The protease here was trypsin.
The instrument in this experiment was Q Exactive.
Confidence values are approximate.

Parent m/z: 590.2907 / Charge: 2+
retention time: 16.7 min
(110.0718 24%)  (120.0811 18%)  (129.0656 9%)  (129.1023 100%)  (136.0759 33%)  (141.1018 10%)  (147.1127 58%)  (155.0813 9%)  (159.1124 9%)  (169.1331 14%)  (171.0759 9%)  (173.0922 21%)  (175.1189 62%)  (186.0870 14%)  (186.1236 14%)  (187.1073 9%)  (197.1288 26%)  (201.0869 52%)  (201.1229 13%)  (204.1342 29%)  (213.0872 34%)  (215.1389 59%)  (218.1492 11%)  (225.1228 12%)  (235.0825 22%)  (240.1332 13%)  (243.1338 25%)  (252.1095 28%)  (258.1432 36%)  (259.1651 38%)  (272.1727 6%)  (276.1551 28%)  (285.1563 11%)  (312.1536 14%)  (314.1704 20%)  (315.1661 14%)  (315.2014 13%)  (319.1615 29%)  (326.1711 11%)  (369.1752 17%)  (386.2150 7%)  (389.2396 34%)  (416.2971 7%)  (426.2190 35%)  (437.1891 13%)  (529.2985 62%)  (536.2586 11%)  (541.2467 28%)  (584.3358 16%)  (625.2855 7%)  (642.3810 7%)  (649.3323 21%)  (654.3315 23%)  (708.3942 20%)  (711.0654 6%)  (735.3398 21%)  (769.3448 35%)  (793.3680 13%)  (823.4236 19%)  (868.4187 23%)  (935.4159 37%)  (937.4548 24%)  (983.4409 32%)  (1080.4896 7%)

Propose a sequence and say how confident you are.
VPDVDIDGHGR
Confidence in the match: very high, 99%

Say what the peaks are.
{"immonium H": 110.07, "a2+": 169.13, "y1+": 175.12, "b2+": 197.13, "GHG internal": 252.11, "b3+": 312.15, "y6-NH3++": 319.16, "y4+": 426.22, "y5+": 541.25, "y6+": 654.33, "y7+": 769.34, "b8-H2O+": 793.37, "y8+": 868.42, "y9+": 983.44, "y10+": 1080.49}

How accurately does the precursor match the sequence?
Calculation gives m/z 590.2913, hence an error of -1.0 ppm.

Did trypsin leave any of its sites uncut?
It has none.